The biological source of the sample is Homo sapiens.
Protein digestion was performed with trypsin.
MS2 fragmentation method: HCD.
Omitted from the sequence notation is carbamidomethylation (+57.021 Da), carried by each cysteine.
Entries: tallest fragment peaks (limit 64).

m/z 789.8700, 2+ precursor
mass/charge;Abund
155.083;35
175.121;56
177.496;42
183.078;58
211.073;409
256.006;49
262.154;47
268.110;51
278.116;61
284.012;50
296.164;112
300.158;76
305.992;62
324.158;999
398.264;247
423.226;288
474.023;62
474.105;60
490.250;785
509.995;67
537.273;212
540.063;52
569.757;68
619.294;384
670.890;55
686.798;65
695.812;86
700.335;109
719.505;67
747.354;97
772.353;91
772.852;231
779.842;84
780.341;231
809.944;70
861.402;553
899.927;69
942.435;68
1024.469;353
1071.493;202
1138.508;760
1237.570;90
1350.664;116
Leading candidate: [Acetyl]-ADIVNYNQEPMSR - 99%
Modifications: acetylation on the N-terminus; Formula: C66H103N19O24S; Theoretical neutral mass: 1577.7144 Da; Share of listed intensity explained: 73%; Bonds covered: 10 of 12; Source protein: Ras-related protein Rab-28 (RAB28, P51157); Residues: 196-208; Protein's organism: Homo sapiens; Order not shown by the fragments: A1-D2, P10-M11
Fragment annotation:
y_1 175.121
y_2 262.154
y_4 490.250
y_5 619.294
y_6 747.354
y_7 861.402
y_8 1024.469
y_9 1138.508
y_9^2 569.757
y_10 1237.570
y_11 1350.664
b_2-H2O 211.073
b_3-H2O 324.158
b_4-H2O 423.226
b_5-H2O 537.273
b_6-H2O 700.335
b_8-H2O 942.435
b_9-H2O 1071.493
int. NY 278.116